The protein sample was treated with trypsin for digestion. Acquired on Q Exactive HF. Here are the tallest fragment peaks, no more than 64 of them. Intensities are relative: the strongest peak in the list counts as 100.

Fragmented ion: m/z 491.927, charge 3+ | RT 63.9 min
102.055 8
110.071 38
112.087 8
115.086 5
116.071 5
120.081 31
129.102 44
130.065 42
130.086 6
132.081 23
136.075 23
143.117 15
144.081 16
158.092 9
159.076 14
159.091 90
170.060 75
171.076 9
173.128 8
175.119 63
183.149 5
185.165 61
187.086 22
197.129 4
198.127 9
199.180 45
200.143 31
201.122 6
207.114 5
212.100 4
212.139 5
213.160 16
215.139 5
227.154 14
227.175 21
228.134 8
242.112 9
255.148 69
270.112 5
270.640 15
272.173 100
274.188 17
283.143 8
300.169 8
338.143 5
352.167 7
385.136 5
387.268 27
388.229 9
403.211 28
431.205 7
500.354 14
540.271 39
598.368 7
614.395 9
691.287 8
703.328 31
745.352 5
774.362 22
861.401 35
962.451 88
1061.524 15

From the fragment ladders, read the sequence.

Charge 3+ and m/z 491.927 put the neutral mass of the precursor at 1472.759 Da.

Here is the y series, read from the C-terminus and starting from water plus a proton (19.018):
y1 175.119: +156.101 = R
y2 272.173: +97.054 = P
y3 403.211: +131.038 = M
y4 540.271: +137.060 = H
y5 703.328: +163.057 = Y
y6 774.362: +71.034 = A
y7 861.401: +87.039 = S
y8 962.451: +101.050 = T
y9 1061.524: +99.073 = V
Going from the last y ion to the whole peptide (MH+): 412.24 = a gap (residues unknown)

Partial sequence: [412.24 Da]VTSAYHMPR.

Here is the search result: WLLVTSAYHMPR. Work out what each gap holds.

The gap of 412.24 is WLL, calculated 412.247.
Whole peptide: calculated 1472.760 Da, measured 1472.759.

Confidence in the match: high
Matched peaks: 272.173 = y(2), 159.091 = imm(W), 962.451 = y(8), 255.148 = y(2)-NH3, 175.119 = y(1), 185.165 = int(LV-CO), 199.180 = int(LL-CO), 540.271 = y(4), 110.071 = imm(H), 861.401 = y(7), 703.328 = y(5), 403.211 = y(3), 136.075 = imm(Y), 774.362 = y(6), 227.175 = int(LL), 213.160 = int(LV), 270.640 = y(4)^2, 1061.524 = y(9), 159.076 = int(SA), 158.092 = y(1)-NH3, 300.169 = b(2), 112.087 = imm(R-NH3), 173.128 = int(VT-CO), 352.167 = y(5)^2, 431.205 = y(7)^2, 201.122 = int(VT)